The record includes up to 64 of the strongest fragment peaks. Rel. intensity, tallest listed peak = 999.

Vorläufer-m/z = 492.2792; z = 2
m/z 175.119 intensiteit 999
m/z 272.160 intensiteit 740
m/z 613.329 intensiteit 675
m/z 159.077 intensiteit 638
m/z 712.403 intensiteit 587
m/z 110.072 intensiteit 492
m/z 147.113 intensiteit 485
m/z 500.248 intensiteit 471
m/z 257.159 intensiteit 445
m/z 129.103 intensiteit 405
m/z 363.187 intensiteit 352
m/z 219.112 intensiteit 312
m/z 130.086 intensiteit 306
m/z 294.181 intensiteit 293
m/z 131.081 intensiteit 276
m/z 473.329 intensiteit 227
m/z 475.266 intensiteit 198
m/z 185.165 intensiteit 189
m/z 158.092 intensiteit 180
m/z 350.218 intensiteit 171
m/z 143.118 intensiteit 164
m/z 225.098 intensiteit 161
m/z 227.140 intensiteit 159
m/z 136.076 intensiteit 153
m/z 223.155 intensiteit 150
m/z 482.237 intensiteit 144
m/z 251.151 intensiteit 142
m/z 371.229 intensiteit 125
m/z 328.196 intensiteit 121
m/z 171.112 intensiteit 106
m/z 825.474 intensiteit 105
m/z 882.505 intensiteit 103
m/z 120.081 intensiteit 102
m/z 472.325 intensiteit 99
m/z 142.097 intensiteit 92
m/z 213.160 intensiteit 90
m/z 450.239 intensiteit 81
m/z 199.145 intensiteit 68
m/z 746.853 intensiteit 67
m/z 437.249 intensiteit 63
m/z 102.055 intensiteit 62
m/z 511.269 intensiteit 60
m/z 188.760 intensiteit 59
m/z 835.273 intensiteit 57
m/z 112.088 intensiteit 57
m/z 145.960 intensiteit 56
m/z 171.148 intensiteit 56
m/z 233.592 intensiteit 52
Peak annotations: imm. E (102.055) | imm. H (110.072) | y(1)-H2O (129.103) | y(1)-NH3 (130.086) | a(2) (131.081) | int. GL-CO (143.118) | y(1) (147.113) | b(2) (159.077) | int. GL (171.112) | int. LV-CO (185.165) | int. LV (213.160) | int. IH-CO (223.155) | int. HS (225.098) | int. IH (251.151) | b(3) (272.160) | int. VIH (350.218) | y(3) (363.187) | b(4) (371.229) | int. VIHS (437.249) | y(4)-H2O (482.237) | y(4) (500.248) | y(5) (613.329) | y(6) (712.403) | y(7) (825.474) | y(8) (882.505)
Shortlist: {"TGLVIHSEK": 0.99}
Formula: C43H74N12O14
Calculated mass: 982.5447 Da
Precursor mass error: -0.9 ppm
Share of listed intensity explained: 64%
Backbone bonds with an ion: 7 of 8
Protein match: Uncharacterized oxidoreductase YkpB (ykpB, O31717)
Protein positions: 41-49
Protein's organism: Bacillus subtilis
Order not fixed by the main ion series: S7-E8

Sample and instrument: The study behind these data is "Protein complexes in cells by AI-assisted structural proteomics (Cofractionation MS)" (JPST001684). The sample was prepared from Bacillus subtilis subsp. subtilis str. 168. Sample conditions: strain: 168. The proteins underwent trypsin digestion. The mass spectrometer was Q Exactive.